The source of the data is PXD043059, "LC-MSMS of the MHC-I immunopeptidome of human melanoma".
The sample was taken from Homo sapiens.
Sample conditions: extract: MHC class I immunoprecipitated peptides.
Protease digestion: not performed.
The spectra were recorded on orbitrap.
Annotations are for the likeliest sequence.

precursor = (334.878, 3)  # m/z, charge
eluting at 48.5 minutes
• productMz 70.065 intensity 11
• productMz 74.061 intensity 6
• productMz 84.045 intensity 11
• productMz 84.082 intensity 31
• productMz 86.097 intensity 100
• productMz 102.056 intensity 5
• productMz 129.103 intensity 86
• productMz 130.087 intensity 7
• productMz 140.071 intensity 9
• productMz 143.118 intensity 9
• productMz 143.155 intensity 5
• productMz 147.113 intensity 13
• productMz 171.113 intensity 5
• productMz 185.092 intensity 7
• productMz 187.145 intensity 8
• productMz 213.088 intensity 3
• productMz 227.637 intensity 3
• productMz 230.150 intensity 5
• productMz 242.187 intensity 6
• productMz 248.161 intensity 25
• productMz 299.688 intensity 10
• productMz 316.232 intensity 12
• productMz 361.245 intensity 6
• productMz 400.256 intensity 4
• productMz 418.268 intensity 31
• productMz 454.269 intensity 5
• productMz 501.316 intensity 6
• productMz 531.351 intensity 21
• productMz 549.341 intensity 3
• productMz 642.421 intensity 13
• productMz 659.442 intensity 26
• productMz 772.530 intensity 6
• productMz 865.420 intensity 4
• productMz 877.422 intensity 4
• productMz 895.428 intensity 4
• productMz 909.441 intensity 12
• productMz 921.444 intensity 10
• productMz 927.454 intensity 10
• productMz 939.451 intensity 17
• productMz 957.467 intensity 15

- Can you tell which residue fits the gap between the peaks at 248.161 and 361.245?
  A residue mass of 113.084, that of leucine or isoleucine (L/I), matches the observed gap of 113.084.

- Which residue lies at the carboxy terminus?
  It is lysine (K).

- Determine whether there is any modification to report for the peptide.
  No modifications to list.

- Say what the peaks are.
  {"74.06": "y1++", "84.05": "imm. E-H2O", "84.08": "imm. K-NH3", "86.10": "imm. L/I", "102.06": "a1", "129.10": "y1-H2O", "130.09": "y1-NH3", "143.12": "int. IG-CO", "147.11": "y1", "171.11": "int. IG", "213.09": "b2-H2O", "227.64": "b4-H2O++", "230.15": "y2-H2O", "242.19": "int. IK", "248.16": "y2", "361.25": "y3", "400.26": "y4-H2O", "418.27": "y4", "454.27": "b4-H2O", "531.35": "y5", "642.42": "y6-NH3", "659.44": "y6", "772.53": "y7"}

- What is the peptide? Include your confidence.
  ETIKIGLTK
Reliability: very strong
Other contenders: none

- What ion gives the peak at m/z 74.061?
  Assignment for m/z 74.061: y1++, i.e. the last residue (K), charge 2+.

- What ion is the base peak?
  The peak at m/z 86.097 is assigned to imm. L/I, which represents the immonium ion of leucine or isoleucine.

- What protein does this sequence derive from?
  Kinesin-like protein KIF11 (KIF11, P52732), residues 900 to 908.

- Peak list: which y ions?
  y1, y2, y3, y4, y5, y6 and y7.